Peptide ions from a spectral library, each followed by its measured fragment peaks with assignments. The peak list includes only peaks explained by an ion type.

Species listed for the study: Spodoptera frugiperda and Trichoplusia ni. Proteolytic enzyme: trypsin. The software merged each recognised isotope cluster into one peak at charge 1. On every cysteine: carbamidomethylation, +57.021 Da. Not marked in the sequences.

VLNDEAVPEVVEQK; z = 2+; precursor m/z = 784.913
(1356.663 4) "y12+"
(1242.620 4) "y11+"
(998.551 13) "y9+"
(927.515 16) "y8+"
(828.445 100) "y7+"
(811.424 4) "y7-NH3+"
(682.338 10) "int PEVVEQ"
(642.307 4) "b6+"
(625.283 5) "b6-NH3+"
(602.350 11) "y5+"
(554.284 15) "int PEVVE"
(503.282 19) "y4+"
(442.228 5) "b4+"
(430.156 24) "int NDEA"
(425.240 18) "int VPEV"
(415.182 6) "int DEAV"
(404.214 14) "y3+"
(386.203 20) "y3-H2O+"
(359.119 18) "int NDE"
(357.176 4) "int VEQ"
(343.161 7) "int LND"
(327.203 4) "b3+"
(326.171 35) "int VPE"
(316.114 15) "int DEA"
(300.154 4) "int EAV"
(275.171 13) "y2+"
(258.144 11) "y2-NH3+"
(257.160 5) "y2-H2O+"
(245.076 6) "int DE"
(230.077 19) "int ND"
(229.118 44) "int EV"
(228.134 8) "int LN"
(227.102 16) "int PE"
(213.159 28) "b2+"
(202.082 3) "int ND-CO"
(201.123 13) "int EV-CO"
(201.087 5) "int EA"
(185.165 56) "a2+"
(147.113 9) "y1+"
(130.086 4) "y1-NH3+"
(129.102 11) "y1-H2O+"
How sure: secure, 99%